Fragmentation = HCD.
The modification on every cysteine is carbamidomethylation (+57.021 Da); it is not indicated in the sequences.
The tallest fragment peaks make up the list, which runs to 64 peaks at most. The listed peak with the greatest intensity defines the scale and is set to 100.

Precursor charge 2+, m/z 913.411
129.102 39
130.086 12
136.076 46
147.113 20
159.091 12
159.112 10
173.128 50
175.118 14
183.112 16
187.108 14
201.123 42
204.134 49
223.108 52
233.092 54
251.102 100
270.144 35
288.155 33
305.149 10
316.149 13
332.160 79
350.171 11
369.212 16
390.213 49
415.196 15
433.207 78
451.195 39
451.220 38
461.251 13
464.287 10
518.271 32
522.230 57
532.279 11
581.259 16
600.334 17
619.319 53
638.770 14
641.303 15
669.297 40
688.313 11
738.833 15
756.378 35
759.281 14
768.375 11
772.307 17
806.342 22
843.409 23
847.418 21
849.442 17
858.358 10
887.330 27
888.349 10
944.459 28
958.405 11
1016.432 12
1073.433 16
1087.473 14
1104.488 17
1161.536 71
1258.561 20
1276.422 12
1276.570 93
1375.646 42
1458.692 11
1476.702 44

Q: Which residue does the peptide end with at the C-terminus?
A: K (lysine).

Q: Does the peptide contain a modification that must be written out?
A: No.

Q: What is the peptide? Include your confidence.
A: YSVTVDGCTSHTGAWGK
ID confidence: 0.99

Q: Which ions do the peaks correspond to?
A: 129.10 [y1-H2O+], 130.09 [y1-NH3+], 136.08 [imm. Y], 147.11 [y1+], 159.09 [imm. W], 173.13 [VT-CO internal], 183.11 [VT-H2O internal], 187.11 [y2-NH3+], 201.12 [VT internal], 204.13 [y2+], 223.11 [a2+], 233.09 [b2-H2O+], 251.10 [b2+], 270.14 [SVT-H2O internal], 288.16 [SVT internal], 316.15 [TVD internal], 332.16 [b3-H2O+], 350.17 [b3+], 390.21 [y3+], 433.21 [b4-H2O+], 451.22 [b4+], 461.25 [y4+], 518.27 [y5+], 532.28 [b5-H2O+], 581.26 [y11++], 619.32 [y6+], 638.77 [y12++], 688.31 [y13++], 738.83 [y14++], 756.38 [y7+], 843.41 [y8+], 944.46 [y9+], 1104.49 [y10+]

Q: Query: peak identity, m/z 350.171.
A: mz=350.171; ion=b3+; description=the first 3 residues (YSV), charge 1+

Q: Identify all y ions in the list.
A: y1, y2, y3, y4, y5, y6, y7, y8, y9, y10, y11, y12, y13 and y14.

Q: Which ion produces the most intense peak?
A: Peak at m/z 251.102, assigned b2+: the first 2 residues (YS), charge 1+.

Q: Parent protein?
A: Collagen alpha-1(I) chain (COL1A1, P02452), residues 1408 to 1424.